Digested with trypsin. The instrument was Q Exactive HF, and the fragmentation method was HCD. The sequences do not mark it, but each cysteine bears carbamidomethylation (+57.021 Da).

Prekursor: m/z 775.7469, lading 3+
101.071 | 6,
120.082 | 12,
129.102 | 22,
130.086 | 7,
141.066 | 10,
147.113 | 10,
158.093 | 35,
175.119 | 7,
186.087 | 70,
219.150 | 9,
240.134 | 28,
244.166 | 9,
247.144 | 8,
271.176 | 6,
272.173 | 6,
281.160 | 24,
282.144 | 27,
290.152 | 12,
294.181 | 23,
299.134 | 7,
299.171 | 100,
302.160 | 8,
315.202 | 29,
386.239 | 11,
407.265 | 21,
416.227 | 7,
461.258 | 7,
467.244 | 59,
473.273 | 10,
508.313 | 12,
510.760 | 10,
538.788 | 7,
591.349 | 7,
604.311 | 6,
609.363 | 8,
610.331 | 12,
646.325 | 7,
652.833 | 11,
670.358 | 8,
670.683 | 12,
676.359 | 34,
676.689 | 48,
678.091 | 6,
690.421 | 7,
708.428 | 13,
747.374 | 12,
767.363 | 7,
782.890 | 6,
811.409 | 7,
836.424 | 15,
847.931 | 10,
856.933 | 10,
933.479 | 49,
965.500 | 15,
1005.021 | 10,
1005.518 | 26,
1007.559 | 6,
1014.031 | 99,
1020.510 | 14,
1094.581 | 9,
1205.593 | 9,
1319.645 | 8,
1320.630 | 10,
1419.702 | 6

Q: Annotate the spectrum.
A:
101.07 → Q immonium
129.10 → y1-H2O
130.09 → y1-NH3
147.11 → y1
158.09 → a2
186.09 → b2
240.13 → internal APA
271.18 → a3
281.16 → b3-H2O
282.14 → b3-NH3
294.18 → internal PPV
299.17 → b3
315.20 → y3
386.24 → y4
407.27 → internal LPPV
467.24 → y9++
473.27 → y5
508.31 → internal PPVLT
510.76 → y10++
609.36 → internal PPVLTT
610.33 → y6
676.36 → y20+++
676.69 → y20+++ 13C
836.42 → y8
933.48 → y9
965.50 → y19++
1005.02 → y20-H2O++
1005.52 → y20-NH3++
1014.03 → y20++
1020.51 → y10
1205.59 → y12
1319.65 → y13

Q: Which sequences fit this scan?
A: NALPPVLTTVNGQSPPEHSAPAK
Estimated probability: 99%
Also possible: none